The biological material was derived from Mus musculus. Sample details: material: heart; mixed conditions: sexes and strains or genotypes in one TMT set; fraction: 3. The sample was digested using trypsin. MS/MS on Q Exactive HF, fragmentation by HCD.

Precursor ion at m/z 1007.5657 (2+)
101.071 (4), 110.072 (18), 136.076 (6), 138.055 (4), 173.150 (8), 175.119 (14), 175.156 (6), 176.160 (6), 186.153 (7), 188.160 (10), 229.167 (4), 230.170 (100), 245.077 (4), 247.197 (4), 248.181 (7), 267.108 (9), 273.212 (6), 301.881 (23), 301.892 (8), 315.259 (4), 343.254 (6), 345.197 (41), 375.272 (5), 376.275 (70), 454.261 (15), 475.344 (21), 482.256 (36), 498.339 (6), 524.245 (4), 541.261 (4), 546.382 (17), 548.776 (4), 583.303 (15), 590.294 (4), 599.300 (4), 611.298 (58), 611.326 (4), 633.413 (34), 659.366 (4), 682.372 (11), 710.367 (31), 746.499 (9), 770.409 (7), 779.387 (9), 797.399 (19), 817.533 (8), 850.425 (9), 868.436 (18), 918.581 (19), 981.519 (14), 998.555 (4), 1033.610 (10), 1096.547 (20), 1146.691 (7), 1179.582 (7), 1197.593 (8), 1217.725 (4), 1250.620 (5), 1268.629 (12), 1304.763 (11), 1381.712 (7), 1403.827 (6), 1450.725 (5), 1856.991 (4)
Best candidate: [TMT6plex]-DHEVSALDTAISAVK[TMT6plex]
Confidence in the match: high
Other candidates: -
Modified residues: a TMT 6/10/11-plex tag on the N-terminus and a TMT 6/10/11-plex tag on K15
Chemical formula: C82[13C]8H150N20[15N]2O29
Error: +1.0 ppm
Explained intensity: 81%
Cleavages seen: 14 of 14
Protein: Cardiomyopathy-associated protein 5 (Cmya5, Q70KF4)
Location: 3202-3216
Precursor neutral mass: 2013.117 Da
Order not fixed by the main ion series: none
What each peak is:
101.071 4 none
110.072 18 Imm-H
136.076 6 none
138.055 4 none
173.150 8 none
175.119 14 none
175.156 6 none
176.160 6 none
186.153 7 none
188.160 10 none
229.167 4 none
230.170 100 tag ion
245.077 4 none
247.197 4 none
248.181 7 none
267.108 9 HE internal
273.212 6 none
301.881 23 none
301.892 8 none
315.259 4 none
343.254 6 none
345.197 41 b(1)
375.272 5 none
376.275 70 y(1)
454.261 15 a(2)
475.344 21 y(2)
482.256 36 b(2)
498.339 6 none
524.245 4 none
541.261 4 none
546.382 17 y(3)
548.776 4 b(8) 2+
583.303 15 a(3)
590.294 4 b(9)-H2O 2+
599.300 4 b(9) 2+
611.298 58 b(3)
611.326 4 none
633.413 34 y(4)
659.366 4 none
682.372 11 a(4)
710.367 31 b(4)
746.499 9 y(5)
770.409 7 none
779.387 9 b(5)-H2O
797.399 19 b(5)
817.533 8 y(6)
850.425 9 b(6)-H2O
868.436 18 b(6)
918.581 19 y(7)
981.519 14 b(7)
998.555 4 precursor-H2O 2+
1033.610 10 y(8)
1096.547 20 b(8)
1146.691 7 y(9)
1179.582 7 b(9)-H2O
1197.593 8 b(9)
1217.725 4 y(10)
1250.620 5 b(10)-H2O
1268.629 12 b(10)
1304.763 11 y(11)
1381.712 7 b(11)
1403.827 6 y(12)
1450.725 5 b(12)-H2O
1856.991 4 none